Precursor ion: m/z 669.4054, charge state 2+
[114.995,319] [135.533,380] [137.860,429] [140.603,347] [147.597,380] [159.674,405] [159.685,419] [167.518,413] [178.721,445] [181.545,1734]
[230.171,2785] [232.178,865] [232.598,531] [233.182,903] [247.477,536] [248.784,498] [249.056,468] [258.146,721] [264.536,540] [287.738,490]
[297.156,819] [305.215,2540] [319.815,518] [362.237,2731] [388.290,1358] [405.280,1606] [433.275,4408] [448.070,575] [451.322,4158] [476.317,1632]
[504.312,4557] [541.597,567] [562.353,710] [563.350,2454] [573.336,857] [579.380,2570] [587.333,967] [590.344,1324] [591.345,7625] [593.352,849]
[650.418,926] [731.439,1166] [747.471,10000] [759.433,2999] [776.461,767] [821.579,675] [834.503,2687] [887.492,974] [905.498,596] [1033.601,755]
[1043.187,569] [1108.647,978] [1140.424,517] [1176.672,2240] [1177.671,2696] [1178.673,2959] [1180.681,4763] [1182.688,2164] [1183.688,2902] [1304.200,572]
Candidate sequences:
* (tmtpro)-GAASPAQK(tmtpro) (prob. 99%)
Modifications: a TMTpro tag on the N-terminus and a TMTpro tag on K8
Chemical formula: C46[13C]14H102N12[15N]4O17
Bond coverage: 7 of 7
Protein match: Microtubule-associated protein tau (Mapt, P10637)
Position in protein: 448-455
Organism: Mus musculus
Ion assignments: 451.322 y1, 579.380 y2, 650.418 y3, 747.471 y4, 834.503 y5, 362.237 b1, 433.275 b2, 504.312 b3, 591.345 b4, 759.433 b6, 887.492 b7, 562.353 y2-NH3, 573.336 b4-H2O, 405.280 a2, 476.317 a3, 563.350 a4, 731.439 a6, 297.156 int(PAQ), 305.215 intact tag

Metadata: Origin (species): Mus musculus. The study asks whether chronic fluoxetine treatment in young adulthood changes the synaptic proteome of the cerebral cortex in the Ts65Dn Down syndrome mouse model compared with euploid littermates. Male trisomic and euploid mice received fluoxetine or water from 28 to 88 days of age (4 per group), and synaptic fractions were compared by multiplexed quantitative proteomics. Experimental condition: strain: Ts65Dn x B6C3F1 offspring; material: cerebral cortex synaptic fraction; extract: Triton-insoluble synaptic fraction. Digestion of the proteins employed trypsin. For these measurements the instrument was Orbitrap Fusion.